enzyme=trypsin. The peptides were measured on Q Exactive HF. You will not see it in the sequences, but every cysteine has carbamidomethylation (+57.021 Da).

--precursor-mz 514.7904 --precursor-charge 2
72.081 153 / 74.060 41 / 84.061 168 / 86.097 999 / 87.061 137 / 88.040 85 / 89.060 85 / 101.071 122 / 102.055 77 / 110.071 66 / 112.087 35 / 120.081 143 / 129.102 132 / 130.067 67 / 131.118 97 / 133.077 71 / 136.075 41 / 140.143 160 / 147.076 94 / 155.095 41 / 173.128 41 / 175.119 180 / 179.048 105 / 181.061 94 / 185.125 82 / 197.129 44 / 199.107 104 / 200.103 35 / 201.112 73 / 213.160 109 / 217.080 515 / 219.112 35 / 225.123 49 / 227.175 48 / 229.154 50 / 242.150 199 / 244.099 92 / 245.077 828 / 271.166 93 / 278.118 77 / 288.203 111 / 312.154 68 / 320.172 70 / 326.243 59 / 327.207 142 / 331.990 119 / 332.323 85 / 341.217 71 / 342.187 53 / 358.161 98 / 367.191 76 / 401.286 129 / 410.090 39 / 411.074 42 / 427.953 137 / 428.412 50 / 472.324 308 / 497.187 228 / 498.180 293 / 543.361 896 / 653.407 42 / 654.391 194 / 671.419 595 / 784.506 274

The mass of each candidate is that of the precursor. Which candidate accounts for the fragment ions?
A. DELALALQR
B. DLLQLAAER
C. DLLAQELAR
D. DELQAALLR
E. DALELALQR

D

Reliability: near certain
Fragment matches: 86.097 [imm. L/I], 88.040 [a1], 101.071 [imm. Q], 102.055 [imm. E], 112.087 [imm. R-NH3], 175.119 [y1], 200.103 [QA internal], 217.080 [a2], 227.175 [LL internal], 242.150 [LQ internal], 245.077 [b2], 288.203 [y2], 358.161 [b3], 401.286 [y3], 472.324 [y4], 543.361 [y5], 654.391 [y6-NH3], 671.419 [y6], 784.506 [y7]